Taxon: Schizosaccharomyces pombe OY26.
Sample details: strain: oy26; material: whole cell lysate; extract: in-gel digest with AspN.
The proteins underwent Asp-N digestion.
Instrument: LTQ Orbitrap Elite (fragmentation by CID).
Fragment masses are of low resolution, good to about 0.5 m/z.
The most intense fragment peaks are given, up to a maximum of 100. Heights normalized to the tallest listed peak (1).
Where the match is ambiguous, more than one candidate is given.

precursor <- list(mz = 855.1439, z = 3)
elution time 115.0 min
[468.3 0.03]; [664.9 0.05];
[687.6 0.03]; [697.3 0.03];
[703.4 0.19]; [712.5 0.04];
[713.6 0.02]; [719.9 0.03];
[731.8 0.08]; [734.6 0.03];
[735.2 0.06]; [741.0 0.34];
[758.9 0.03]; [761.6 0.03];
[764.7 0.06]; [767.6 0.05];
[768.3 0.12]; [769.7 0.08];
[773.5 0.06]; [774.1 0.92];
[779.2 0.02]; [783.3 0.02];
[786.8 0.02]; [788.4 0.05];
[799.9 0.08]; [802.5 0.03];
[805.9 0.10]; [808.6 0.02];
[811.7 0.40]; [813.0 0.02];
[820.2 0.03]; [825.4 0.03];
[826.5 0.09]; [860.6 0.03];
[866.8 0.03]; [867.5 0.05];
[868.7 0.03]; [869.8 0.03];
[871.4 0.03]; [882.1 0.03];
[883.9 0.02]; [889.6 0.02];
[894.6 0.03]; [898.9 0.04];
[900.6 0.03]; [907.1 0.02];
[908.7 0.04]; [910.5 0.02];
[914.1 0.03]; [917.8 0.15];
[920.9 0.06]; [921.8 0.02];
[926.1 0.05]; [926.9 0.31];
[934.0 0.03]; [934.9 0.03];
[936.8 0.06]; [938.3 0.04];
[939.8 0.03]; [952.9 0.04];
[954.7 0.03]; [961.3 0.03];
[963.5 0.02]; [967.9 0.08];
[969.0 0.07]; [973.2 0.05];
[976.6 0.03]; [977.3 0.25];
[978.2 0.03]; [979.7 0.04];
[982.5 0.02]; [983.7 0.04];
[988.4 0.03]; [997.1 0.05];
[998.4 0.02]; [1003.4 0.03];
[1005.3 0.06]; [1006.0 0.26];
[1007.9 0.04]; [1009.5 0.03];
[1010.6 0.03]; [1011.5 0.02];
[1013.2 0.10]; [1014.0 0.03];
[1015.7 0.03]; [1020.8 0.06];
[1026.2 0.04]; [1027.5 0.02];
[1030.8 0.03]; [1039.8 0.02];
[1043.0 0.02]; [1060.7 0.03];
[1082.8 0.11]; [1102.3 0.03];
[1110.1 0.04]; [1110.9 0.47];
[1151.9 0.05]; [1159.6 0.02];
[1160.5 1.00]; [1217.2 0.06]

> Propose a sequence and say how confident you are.
  DYSIKPRLSYNTVNSITGPLVIL: 99%

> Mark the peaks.
712.5 y7, 860.6 b7, 826.5 b14++, 926.9 b16++, 977.3 b17++, 703.4 b19+++, 1110.9 b20++, 741.0 b20+++, 1160.5 b21++, 774.1 b21+++, 811.7 b22+++, 967.9 b17-H2O++, 917.8 b16-H2O++ or b16-NH3++, 713.6 y7 isotope

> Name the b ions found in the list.
b7, b14, b16, b17, b19, b20, b21 and b22.

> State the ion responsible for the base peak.
At m/z 1160.5: b21++, corresponding to the first 21 residues (DYSIKPRLSYNTVNSITGPLV), charge 2+.